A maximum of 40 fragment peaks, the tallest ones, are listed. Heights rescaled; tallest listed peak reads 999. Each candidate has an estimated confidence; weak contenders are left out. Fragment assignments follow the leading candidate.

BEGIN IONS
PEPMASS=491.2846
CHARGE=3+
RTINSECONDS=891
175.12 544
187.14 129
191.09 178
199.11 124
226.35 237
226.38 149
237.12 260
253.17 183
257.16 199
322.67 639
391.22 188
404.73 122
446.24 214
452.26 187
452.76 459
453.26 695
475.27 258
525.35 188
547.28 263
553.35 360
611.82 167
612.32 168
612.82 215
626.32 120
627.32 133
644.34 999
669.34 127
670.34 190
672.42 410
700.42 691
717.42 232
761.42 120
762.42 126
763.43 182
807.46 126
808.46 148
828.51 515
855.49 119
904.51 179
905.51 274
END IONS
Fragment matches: 175.12 (b3-H2O++) | 199.11 (internal PT) | 253.17 (b2-NH3) | 322.67 (y7++) | 446.24 (y5) | 525.35 (a5) | 547.28 (y6) | 553.35 (b5) | 626.32 (y7-H2O) | 627.32 (y7-NH3) | 644.34 (y7) | 672.42 (a6) | 700.42 (b6) | 828.51 (b7)
Best candidate: IRPSVFKPTAGNGK [high, 90%]
Monoisotopic mass: 1470.8307 Da; Intensity explained: 50%; Cleavages seen: 5 of 13; Source protein: NEDD4-binding protein 3 (N4BP3, O15049); Location: 113-126; Precursor neutral mass: 1470.832 Da

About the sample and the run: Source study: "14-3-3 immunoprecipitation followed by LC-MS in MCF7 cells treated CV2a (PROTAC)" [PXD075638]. Organism(s): Homo sapiens. Sample conditions: strain: MCF7; material: cells; extract: pan-14-3-3 immunoprecipitation. Digestion protease: trypsin. Spectra from Orbitrap Exploris 480, fragmentation method HCD.